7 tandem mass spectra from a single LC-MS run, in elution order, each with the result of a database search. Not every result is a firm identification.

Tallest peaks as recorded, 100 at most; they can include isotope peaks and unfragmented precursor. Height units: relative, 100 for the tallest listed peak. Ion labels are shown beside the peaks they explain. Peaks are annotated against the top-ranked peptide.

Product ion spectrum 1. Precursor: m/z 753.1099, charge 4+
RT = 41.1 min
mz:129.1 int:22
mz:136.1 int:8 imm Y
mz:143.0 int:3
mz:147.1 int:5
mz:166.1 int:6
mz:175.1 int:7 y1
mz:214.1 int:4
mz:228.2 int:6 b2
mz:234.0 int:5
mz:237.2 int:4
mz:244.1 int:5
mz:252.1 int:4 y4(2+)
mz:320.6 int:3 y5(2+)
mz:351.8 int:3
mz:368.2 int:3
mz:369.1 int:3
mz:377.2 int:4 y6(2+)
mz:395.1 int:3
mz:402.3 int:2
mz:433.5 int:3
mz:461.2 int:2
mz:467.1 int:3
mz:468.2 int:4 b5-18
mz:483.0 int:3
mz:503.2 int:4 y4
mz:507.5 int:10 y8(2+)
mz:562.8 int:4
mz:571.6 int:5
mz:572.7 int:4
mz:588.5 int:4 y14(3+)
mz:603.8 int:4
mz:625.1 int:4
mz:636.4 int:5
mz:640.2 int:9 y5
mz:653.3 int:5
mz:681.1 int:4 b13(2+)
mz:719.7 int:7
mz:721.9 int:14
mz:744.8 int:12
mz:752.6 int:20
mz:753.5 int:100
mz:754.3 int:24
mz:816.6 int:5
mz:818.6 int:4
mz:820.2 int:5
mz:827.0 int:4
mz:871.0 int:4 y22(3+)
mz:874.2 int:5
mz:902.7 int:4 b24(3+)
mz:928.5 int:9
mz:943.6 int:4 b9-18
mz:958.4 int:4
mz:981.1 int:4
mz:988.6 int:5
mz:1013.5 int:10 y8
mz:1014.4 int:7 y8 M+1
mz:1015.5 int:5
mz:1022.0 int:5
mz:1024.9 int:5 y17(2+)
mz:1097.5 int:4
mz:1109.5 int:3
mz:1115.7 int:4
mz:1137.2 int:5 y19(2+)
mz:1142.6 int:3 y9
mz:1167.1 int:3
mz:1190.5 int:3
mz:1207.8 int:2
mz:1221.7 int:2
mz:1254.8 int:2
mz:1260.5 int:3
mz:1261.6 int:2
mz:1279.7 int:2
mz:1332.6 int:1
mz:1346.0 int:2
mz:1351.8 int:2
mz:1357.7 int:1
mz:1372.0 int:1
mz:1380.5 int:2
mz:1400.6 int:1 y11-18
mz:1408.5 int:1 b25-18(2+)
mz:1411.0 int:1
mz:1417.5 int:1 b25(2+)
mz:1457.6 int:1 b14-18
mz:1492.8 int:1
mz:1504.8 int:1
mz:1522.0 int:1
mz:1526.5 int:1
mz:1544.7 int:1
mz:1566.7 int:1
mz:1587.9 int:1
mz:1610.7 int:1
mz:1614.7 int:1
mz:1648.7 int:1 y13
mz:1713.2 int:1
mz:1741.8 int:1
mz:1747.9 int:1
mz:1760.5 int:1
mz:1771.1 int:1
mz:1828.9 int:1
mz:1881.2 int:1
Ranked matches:
* VQNGSLHPKDGLNDDEFEPYLHAQER as its M+1 isotope [very high]
Molecular formula: C130H194N38O45
Calculated monoisotopic mass: 3007.4060 Da
Bonds covered: 13 of 25
Observed mass: 3008.410 Da (M+1 peak)
Order taken from the database: V1-Q2, N3-G4, S5-H7, P8-K9, D10-L12, D14-F17, P19-Y20, A23-Q24

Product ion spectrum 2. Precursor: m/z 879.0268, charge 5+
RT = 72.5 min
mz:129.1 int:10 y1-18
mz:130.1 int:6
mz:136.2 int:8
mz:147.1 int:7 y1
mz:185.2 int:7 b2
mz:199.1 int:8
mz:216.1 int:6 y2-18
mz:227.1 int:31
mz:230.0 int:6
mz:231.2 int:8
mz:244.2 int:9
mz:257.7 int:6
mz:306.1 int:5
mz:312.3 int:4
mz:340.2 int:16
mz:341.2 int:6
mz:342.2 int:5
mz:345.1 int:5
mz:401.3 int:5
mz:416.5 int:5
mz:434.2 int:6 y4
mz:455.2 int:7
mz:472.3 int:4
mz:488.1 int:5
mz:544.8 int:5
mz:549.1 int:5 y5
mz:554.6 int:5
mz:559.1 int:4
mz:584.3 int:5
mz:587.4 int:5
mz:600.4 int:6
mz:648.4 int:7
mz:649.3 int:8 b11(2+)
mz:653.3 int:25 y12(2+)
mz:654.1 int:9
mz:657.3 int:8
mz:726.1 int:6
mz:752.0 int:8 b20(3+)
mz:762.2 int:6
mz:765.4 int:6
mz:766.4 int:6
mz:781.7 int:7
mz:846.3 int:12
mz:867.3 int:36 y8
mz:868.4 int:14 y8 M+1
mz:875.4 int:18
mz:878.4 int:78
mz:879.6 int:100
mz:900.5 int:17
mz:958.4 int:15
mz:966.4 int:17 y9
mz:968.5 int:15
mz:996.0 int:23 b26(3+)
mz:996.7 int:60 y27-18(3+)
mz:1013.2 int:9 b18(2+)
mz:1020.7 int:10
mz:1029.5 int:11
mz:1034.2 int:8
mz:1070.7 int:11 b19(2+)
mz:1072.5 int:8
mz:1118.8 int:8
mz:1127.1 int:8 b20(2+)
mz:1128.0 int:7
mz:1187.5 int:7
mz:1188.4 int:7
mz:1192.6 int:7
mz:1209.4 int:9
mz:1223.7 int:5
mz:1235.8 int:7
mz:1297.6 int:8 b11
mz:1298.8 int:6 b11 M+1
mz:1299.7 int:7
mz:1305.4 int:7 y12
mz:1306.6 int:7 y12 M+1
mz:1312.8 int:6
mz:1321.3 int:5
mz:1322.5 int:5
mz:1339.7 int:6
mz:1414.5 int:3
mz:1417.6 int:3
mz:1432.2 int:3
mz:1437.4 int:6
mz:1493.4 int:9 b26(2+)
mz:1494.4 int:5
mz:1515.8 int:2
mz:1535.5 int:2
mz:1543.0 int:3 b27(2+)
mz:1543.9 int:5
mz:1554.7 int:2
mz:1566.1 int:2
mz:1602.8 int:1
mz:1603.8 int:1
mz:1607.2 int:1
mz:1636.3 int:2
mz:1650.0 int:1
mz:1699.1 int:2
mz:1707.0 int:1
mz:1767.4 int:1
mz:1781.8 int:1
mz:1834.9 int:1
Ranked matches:
* LAEQFPRQVLDSKASKPEDIEEEDDDVPELVGNFDEASK as its M+2 isotope [high]
Molecular formula: C189H294N48O72
Calculated monoisotopic mass: 4388.0820 Da
Bonds covered: 12 of 38
Observed mass: 4390.098 Da (M+2 peak)
Order taken from the database: L1-A2, E3-D11, S12-E18, E21-D26, P28-L30, G32-F34, E36-S38

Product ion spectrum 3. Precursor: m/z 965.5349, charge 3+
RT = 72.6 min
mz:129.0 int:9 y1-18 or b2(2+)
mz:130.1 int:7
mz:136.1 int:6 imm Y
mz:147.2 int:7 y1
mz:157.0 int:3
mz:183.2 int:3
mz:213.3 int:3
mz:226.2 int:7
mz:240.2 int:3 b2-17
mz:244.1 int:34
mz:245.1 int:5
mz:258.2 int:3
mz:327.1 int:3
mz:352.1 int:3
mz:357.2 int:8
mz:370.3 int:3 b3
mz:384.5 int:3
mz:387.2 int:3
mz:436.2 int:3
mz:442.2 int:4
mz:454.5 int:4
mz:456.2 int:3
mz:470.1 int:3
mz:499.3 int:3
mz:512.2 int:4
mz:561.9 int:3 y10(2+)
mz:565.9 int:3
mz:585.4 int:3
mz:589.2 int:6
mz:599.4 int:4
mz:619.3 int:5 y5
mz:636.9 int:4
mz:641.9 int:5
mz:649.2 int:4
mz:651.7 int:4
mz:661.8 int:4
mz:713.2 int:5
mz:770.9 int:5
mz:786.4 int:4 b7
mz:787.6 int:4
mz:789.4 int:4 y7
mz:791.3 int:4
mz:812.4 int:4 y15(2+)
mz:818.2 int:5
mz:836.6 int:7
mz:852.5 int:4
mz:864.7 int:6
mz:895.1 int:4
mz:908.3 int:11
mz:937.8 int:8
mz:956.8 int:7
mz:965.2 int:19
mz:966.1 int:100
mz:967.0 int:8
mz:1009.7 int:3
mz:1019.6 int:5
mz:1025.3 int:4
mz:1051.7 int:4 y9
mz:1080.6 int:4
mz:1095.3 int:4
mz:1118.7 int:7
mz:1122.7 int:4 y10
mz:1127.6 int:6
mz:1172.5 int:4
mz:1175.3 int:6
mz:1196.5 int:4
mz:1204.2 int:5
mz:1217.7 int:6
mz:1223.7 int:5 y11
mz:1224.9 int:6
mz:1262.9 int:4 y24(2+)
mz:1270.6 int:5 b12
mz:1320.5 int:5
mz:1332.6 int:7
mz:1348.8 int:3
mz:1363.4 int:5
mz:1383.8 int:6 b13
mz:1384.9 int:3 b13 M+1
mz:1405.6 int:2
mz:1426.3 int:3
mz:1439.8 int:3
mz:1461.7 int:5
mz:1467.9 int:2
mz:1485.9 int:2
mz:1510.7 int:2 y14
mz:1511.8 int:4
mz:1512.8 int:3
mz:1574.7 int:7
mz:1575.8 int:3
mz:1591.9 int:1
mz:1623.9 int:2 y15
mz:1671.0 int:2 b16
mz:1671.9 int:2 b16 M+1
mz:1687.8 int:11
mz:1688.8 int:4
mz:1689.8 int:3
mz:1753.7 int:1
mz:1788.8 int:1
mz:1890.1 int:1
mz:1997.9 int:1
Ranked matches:
* KQIVETSIQSGVISSLTAYVAVNKETK as its M+1 isotope [high]
Molecular formula: C127H217N33O43
Calculated monoisotopic mass: 2892.5808 Da
Bonds covered: 10 of 26
Observed mass: 2893.583 Da (M+1 peak)
Order taken from the database: K1-I3, V4-S7, I8-V12, S14-L16, Y19-V20, A21-V22, N23-T26

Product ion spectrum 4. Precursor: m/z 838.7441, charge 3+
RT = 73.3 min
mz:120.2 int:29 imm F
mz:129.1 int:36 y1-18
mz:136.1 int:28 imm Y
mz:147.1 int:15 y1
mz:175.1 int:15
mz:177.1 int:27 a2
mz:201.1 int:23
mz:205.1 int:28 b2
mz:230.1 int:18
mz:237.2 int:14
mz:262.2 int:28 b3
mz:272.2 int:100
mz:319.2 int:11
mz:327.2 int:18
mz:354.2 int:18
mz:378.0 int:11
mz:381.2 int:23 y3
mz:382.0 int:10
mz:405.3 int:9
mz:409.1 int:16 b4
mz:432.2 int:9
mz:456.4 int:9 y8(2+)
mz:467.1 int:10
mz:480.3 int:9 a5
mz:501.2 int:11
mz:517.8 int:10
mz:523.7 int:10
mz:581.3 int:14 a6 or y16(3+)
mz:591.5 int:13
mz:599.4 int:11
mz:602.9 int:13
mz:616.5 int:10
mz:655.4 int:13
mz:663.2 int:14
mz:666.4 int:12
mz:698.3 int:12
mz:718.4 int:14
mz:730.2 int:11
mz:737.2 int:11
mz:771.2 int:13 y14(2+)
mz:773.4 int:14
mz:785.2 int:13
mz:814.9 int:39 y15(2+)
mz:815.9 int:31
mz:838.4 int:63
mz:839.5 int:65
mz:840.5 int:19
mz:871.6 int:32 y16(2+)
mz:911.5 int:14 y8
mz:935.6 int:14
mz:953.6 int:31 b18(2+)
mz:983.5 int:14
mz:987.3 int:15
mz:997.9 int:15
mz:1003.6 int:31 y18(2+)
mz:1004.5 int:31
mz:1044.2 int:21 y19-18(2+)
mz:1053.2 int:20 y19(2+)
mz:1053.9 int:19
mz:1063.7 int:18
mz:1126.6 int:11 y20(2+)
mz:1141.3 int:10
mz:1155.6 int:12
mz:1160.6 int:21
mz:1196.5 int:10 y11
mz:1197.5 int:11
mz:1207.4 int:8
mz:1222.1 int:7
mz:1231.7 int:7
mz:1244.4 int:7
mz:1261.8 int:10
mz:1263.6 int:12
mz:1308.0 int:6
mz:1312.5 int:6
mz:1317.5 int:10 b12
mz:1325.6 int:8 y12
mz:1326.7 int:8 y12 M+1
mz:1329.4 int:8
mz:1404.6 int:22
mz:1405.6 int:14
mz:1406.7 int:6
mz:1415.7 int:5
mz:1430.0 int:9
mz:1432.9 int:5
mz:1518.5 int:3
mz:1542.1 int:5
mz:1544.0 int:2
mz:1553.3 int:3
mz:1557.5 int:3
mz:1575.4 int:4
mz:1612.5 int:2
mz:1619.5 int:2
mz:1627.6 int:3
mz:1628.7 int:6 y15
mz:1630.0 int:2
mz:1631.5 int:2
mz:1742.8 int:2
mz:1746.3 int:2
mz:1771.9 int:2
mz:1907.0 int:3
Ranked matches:
* GFGFVTYLSTDEVDAAMTARPHK as its M+1 isotope [very high]
Molecular formula: C112H169N29O35S
Calculated monoisotopic mass: 2512.2057 Da
Bonds covered: 13 of 22
Observed mass: 2513.210 Da (M+1 peak)
Order taken from the database: G1-F2, T6-Y7, T10-D11, V13-A15, A16-T18, A19-R20, P21-H22

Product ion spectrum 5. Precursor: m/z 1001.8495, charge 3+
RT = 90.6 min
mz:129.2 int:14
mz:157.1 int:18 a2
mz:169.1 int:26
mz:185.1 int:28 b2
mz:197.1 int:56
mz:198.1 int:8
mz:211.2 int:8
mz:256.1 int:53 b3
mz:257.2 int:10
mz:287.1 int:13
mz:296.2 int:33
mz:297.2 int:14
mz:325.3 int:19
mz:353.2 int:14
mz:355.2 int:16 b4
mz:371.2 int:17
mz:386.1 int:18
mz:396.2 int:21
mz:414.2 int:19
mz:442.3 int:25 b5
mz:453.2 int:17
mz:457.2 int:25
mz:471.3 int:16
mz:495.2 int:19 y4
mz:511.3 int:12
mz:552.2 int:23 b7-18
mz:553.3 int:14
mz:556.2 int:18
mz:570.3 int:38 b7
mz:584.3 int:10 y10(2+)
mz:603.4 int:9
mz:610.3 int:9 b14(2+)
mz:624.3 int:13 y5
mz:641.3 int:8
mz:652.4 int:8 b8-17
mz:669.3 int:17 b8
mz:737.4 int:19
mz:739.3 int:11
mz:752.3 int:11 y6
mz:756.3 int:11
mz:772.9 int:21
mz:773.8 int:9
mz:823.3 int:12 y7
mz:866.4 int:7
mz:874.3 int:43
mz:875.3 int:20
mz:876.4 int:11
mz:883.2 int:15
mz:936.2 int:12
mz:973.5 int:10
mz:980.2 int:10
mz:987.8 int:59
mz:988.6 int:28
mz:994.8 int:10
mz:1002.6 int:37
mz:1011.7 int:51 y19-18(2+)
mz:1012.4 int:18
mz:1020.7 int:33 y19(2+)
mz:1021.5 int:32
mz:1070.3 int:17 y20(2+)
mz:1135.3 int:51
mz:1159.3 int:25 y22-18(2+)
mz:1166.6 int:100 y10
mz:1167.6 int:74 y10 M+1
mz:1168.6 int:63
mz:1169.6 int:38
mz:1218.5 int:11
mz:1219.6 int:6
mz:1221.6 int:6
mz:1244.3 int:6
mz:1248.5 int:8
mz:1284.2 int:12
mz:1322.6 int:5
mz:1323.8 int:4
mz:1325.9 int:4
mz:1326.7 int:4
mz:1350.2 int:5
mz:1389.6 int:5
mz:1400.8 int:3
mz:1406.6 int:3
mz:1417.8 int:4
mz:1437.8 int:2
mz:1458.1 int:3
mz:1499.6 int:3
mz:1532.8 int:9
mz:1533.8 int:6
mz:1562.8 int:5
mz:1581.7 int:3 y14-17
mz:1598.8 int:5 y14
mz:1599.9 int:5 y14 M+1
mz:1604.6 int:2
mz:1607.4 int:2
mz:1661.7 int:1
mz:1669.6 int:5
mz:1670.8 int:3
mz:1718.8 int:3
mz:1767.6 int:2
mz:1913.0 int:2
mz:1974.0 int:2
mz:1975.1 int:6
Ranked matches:
* AIAVSAGVPVVPGTDAPISC(diox)LTEAKEFSNK [high]
Molecular formula: C131H215N33O45S
Calculated monoisotopic mass: 3002.5271 Da
Bonds covered: 15 of 29
Observed mass: 3002.527 Da
Order taken from the database: A1-I2, A6-G7, P9-V10, P12-T14, D15-A16, P17-C20, L21-E23, F27-K30

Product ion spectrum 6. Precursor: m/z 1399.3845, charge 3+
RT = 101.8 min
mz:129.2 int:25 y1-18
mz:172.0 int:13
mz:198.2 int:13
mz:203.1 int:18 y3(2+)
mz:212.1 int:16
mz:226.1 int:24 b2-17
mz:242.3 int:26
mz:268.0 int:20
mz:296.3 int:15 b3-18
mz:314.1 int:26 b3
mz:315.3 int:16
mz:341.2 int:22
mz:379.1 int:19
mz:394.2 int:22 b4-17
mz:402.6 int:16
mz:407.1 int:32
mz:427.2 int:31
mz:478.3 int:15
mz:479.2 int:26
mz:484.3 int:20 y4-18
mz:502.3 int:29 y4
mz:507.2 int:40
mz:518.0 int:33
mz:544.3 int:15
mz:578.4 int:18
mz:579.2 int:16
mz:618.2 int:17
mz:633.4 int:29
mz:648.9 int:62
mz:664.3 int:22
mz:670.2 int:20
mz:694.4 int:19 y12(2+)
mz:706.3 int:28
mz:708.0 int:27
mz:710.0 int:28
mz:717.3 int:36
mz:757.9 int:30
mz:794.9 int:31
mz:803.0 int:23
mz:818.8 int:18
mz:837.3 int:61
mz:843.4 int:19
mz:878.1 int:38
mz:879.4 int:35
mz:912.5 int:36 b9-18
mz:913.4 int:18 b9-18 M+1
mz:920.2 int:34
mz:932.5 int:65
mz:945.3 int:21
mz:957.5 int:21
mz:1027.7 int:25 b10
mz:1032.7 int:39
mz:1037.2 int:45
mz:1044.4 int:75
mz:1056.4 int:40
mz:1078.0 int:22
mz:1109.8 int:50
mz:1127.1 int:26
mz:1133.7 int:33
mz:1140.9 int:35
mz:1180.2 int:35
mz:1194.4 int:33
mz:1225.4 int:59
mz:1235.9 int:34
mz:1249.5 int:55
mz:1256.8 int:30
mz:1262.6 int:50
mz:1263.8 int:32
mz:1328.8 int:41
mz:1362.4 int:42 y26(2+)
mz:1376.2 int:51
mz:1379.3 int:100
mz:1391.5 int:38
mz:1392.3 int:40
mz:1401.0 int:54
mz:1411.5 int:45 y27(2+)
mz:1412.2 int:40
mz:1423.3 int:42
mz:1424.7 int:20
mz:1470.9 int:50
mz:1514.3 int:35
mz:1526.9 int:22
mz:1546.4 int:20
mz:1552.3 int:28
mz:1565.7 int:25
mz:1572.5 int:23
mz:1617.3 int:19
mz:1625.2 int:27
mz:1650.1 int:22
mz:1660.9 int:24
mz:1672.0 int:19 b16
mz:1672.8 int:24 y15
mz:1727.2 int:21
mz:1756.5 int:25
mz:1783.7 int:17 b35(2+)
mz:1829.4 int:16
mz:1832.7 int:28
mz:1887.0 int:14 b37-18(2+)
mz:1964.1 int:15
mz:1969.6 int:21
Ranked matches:
* QNAPIPLPVPFSLPTVPTPAAPTSEPSTTTAPEEEKPEEK as its M+1 isotope [high]
Molecular formula: C188H296N44O64
Calculated monoisotopic mass: 4194.1260 Da
Bonds covered: 10 of 39
Observed mass: 4195.132 Da (M+1 peak)
Order taken from the database: Q1-A3, P4-P10, F11-L13, T15-V16, P17-E25, P26-T28, T29-E35, E38-K40

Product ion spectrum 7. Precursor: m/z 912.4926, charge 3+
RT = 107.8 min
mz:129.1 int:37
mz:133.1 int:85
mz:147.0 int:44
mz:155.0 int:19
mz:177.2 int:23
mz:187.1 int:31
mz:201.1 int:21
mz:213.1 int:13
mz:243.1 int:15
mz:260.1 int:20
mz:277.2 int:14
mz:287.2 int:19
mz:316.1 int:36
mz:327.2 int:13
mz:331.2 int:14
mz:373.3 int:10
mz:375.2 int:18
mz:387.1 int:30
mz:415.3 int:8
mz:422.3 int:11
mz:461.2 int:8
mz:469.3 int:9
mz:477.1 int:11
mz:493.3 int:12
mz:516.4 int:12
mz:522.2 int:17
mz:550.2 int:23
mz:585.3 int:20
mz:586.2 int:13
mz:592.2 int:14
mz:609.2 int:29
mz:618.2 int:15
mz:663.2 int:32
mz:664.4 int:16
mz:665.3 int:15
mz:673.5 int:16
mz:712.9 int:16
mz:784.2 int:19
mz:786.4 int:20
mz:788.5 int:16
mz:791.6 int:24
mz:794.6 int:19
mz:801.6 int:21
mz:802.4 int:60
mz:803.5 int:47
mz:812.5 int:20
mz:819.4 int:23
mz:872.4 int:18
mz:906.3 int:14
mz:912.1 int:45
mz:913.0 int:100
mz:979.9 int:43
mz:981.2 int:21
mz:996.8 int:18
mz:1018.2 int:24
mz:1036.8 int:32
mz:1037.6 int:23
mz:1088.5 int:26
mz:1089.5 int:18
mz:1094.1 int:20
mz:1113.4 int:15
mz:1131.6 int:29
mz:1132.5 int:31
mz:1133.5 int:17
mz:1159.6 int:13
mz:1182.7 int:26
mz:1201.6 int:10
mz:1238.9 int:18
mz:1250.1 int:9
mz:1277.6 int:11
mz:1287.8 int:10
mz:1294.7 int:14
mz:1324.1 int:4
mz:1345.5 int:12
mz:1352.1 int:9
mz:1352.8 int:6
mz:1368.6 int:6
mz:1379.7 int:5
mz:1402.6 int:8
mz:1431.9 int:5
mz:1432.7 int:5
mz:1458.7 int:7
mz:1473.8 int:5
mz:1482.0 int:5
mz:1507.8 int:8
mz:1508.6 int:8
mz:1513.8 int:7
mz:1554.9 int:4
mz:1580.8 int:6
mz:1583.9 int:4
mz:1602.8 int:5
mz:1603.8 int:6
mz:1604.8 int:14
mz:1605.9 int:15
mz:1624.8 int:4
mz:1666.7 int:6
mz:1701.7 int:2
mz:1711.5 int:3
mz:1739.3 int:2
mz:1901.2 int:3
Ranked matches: no peptide assigned
Observed mass: 2734.456 Da

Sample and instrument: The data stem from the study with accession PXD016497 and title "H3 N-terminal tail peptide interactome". The sample was taken from Xenopus laevis. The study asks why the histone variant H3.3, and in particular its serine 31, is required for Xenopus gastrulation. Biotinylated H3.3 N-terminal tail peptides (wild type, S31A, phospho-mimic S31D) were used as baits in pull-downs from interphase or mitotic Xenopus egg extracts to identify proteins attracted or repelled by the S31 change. The sample was digested using trypsin. Acquisition details: instrument Orbitrap Fusion, fragmentation HCD. Expect fragment mass errors of up to 0.5 m/z.